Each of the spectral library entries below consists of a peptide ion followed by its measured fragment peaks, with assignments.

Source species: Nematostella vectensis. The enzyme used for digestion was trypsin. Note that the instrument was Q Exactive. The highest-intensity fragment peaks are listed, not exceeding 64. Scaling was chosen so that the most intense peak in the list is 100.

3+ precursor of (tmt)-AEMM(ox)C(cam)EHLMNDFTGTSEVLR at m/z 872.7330
[110.071,100] immonium H
[1070.457,51] b7-CH4SO
[1134.456,38] b7
[933.398,32] b6-CH4SO
[1369.639,31] y12
[1106.461,28] b17-H2O²⁺
[1009.529,25] y9
[1042.462,24]
[1238.599,22] y11
[175.119,21] y1
[997.396,20] b6
[862.460,14] y8
[708.324,12] b4
[761.413,12] y7
[1183.541,12] b8-CH4SO
[1482.724,12] y13
[561.289,10] b3
[1124.556,10] y10
[430.249,8] b2
[1543.649,7] b11-CH4SO
[102.055,7] immonium E
[1247.537,7] b8
[2553.176,7]
[804.358,7] b5-CH4SO
[133.043,7] immonium C(cam)
[905.402,7]
[1219.544,7] a8
[387.270,7] y3
[230.170,7] tag ion
[644.327,6] b4-CH4SO
[251.150,6] int(HL)
[1088.449,5]
[1155.547,5]
[223.155,5] int(HL-CO)
[777.344,5]
[221.103,5]
[868.355,5] b5
[1352.618,4] y12-NH3
[1221.576,4] y11-NH3
[804.829,4]
[1619.782,4] y14
[301.207,3] b1
[1024.451,3]
[969.400,3] a6
[603.345,3] y5
[199.071,3]
[851.393,3] precursor-CH4SO³⁺
[1380.608,3]
[288.202,3] y2
[267.108,3] int(EH)
[1314.579,3] b9-CH4SO
[290.080,3] int(C(cam)E)
[776.362,3]
[158.092,3] y1-NH3
[704.391,3] y6
[271.175,3] y2-NH3
[1428.625,3] b10-CH4SO
[1116.448,2] b7-H2O
[725.351,2]
[2535.155,2]
[120.081,2] immonium F
[1052.445,2]
[1351.629,2] y12-H2O
[249.098,2] int(EH-H2O)
Confidence in the match: 0.98